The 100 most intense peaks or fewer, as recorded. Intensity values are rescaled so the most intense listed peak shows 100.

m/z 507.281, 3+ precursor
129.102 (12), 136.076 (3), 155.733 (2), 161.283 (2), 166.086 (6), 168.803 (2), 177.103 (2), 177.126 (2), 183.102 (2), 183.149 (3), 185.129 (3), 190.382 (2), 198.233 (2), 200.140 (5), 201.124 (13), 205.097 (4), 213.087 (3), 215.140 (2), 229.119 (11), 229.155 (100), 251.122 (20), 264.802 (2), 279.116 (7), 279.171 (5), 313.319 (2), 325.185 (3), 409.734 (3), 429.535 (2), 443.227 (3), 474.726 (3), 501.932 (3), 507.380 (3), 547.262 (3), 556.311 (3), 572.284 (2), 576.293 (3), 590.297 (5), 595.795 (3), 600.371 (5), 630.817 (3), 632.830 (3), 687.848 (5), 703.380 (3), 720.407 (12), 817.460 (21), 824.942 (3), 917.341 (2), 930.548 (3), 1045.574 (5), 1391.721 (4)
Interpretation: FGAAKDLPGVRELF, near certain
Formula: C71H110N18O19
Monoisotopic mass: 1518.8195 Da
Share of listed intensity explained: 21%
Backbone bonds with an ion: 7 of 13
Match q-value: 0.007
Order not shown by the fragments: F1-G2, A3-K5, G9-E12
Fragment ions:
166.086 → y1
177.103 → a2
205.097 → b2
279.171 → y2
572.284 → b6-H2O
590.297 → b6
703.380 → b7
720.407 → y6
817.460 → y7
930.548 → y8
1045.574 → y9

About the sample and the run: Derived from Caenorhabditis elegans. Proteins were cut into peptides with chymotrypsin.